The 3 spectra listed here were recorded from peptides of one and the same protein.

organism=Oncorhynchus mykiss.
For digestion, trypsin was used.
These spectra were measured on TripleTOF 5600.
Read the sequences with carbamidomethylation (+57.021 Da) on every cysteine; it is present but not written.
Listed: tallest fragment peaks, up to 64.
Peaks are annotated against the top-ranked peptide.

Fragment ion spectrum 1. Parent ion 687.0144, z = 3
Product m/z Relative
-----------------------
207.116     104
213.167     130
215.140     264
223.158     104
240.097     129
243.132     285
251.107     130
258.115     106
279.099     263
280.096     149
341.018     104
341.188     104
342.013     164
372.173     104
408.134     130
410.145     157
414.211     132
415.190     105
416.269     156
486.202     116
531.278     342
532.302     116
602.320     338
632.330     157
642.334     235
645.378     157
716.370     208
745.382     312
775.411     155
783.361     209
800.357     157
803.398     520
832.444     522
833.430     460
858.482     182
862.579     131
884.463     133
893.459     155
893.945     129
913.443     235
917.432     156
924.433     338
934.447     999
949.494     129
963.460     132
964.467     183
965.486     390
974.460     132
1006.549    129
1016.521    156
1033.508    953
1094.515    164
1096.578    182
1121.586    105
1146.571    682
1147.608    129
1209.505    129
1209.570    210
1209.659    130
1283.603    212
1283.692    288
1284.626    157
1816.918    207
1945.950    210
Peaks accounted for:
- y5, 602.320
- y6, 716.370
- y7, 803.398
- y8, 934.447
- y9, 1033.508
- y10, 1146.571
- y11^2, 642.334
- y15, 1816.918
- y16, 1945.950
- b2, 243.132
- b3, 372.173
- b7, 913.443
- y8-NH3, 917.432
- y16-H2O^2, 964.467
- a2, 215.140
- int. YLH, 414.211
Possible sequences:
1) LEEQYLHIVMSNNAELR (prob. 99%)

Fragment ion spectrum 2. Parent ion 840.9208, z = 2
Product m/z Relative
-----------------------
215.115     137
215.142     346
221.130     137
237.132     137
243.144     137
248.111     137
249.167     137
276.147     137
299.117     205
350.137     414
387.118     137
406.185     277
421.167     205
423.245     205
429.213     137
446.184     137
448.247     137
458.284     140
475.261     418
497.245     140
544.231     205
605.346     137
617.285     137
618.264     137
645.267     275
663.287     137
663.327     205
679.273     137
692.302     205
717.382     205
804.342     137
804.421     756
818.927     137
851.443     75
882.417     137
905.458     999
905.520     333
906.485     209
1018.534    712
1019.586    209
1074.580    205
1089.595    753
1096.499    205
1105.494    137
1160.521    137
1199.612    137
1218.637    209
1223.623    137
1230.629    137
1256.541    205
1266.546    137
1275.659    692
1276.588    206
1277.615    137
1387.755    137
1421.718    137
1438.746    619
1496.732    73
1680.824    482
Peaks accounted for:
- y5, 475.261
- y7, 717.382
- y8, 804.421
- y9, 905.458
- y10, 1018.534
- y11, 1089.595
- y12, 1218.637
- y13, 1275.659
- y14, 1438.746
- b6, 663.287
- b12, 1277.615
- y2-NH3, 215.115
- y14-NH3, 1421.718
- a2, 215.142
Possible sequences:
1) EIYGEAITSLEAATGR (prob. 99%)

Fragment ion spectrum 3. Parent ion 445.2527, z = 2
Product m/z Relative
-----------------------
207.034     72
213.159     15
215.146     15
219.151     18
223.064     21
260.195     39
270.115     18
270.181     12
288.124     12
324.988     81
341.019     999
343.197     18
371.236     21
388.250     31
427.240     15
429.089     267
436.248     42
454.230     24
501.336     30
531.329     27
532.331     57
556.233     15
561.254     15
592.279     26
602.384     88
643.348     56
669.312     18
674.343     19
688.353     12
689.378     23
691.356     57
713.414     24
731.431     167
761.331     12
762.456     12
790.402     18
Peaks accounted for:
- y2, 260.195
- y3, 388.250
- y4, 501.336
- y5, 602.384
- y6, 731.431
- b3, 288.124
- y3-NH3, 371.236
- y6-H2O, 713.414
- precursor-H2O^2, 436.248
Possible sequences:
1) GTETLQLK (prob. 99%)

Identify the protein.
Aminopeptidase B (LOC110494181, A0A8C7QB39).

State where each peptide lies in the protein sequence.
GTETLQLK (54-61), EIYGEAITSLEAATGR (351-366), LEEQYLHIVMSNNAELR (546-562).

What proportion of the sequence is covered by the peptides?
41 of 640 residues (6%).